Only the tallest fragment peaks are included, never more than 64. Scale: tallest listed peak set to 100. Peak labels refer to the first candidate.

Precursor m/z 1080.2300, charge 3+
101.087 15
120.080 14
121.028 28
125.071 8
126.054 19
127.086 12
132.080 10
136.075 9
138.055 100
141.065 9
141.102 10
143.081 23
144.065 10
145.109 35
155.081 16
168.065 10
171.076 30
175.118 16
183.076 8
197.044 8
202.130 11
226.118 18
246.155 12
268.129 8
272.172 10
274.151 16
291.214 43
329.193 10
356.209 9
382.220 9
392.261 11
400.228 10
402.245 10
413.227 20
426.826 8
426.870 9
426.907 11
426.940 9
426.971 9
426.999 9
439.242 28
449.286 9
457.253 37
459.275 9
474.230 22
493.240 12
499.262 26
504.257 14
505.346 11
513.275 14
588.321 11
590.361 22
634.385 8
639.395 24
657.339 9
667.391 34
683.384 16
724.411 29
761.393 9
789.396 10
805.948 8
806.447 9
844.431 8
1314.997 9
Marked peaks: none made
Proposed sequence: no confident match
Neutral mass: 3237.668 Da

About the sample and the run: The sample derives from Homo sapiens. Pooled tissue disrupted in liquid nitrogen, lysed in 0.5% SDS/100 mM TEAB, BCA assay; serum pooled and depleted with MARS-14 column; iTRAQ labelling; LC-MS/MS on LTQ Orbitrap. The sample: material: brain vessel tissue; groups in itraq mix: control and three intracranial aneurysm subgroups (pooled). The proteins were cleaved with trypsin. Peptides were fragmented with HCD and the spectra were recorded on LTQ Orbitrap.